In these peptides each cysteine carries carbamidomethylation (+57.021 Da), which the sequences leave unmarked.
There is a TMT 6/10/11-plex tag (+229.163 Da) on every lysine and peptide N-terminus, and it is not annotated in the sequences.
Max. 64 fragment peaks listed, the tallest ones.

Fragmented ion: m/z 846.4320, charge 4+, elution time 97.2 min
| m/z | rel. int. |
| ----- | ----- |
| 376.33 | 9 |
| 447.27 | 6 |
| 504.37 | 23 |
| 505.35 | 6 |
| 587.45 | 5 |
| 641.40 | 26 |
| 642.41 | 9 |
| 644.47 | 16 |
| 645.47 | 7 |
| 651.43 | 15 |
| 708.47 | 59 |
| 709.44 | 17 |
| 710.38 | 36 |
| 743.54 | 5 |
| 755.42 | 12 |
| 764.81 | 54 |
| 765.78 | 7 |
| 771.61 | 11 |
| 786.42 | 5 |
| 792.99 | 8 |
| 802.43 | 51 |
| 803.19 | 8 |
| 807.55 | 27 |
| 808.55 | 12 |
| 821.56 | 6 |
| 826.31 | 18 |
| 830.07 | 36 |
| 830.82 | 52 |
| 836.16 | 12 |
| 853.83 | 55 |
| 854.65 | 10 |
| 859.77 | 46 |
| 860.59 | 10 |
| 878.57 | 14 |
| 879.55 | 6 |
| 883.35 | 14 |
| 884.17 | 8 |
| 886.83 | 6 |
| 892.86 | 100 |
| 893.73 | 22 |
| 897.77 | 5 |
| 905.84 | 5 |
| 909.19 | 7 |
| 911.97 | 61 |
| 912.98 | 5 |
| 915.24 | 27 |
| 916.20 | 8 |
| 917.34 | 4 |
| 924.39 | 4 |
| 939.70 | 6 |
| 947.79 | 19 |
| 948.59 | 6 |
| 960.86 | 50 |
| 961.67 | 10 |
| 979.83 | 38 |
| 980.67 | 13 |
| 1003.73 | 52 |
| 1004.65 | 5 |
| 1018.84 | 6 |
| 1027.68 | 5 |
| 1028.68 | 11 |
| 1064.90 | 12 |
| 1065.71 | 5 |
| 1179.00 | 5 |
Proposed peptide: APQDPASMPCTRPPSAPHYLTAVGM(ox)GAK - 99%
Calculated mass: 3381.7038 Da; Mass error: -1.4 ppm; Backbone bonds with an ion: 16 of 27; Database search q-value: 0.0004; Source protein: Ephrin type-A receptor 2 (EPHA2, P29317); Location: 316-343; Organism: Homo sapiens; Measured neutral mass: 3381.699 Da; Order not fixed by the main ion series: A1-D4, P5-S7, P9-R12, P13-S15, P17-H18
Explained peaks: 376.33 (y(1)), 447.27 (y(2)), 504.37 (y(3)), 651.43 (y(4)), 708.47 (y(5)), 807.55 (y(6)), 878.57 (y(7)), 830.07 (y(21) 3+), 915.24 (y(24) 3+), 641.40 (b(4)), 1027.68 (b(8)), 771.61 (b(12) 2+), 911.97 (b(15) 2+), 947.79 (b(16) 2+), 1064.90 (b(18) 2+), 710.38 (b(18) 3+), 764.81 (b(19) 3+), 802.43 (b(20) 3+), 892.86 (b(23) 3+), 960.86 (b(25) 3+), 859.77 (b(22) 3+ or b(14)-H2O 2+), 505.35 (y(3) isotope), 642.41 (b(4) isotope), 709.44 (y(5) isotope), 808.55 (y(6) isotope)

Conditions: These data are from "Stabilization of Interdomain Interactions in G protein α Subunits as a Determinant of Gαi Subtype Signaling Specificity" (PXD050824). The specimen is from Homo sapiens. Proximity-labeling proteomics compared the interaction partners of the closely related G protein subunits Gαi1 and Gαi2 to explain why Gαi1 engages targets such as PDZ-RhoGEF more strongly. Labeled proteins were digested on bead, multiplexed with TMT 11-plex and fractionated, so each run mixes all conditions. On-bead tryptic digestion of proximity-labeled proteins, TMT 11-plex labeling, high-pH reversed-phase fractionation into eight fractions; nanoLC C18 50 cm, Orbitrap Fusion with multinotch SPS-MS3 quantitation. The proteins had been digested by trypsin. Acquired on Orbitrap Fusion with CID. Fragment tolerance: 0.5 m/z.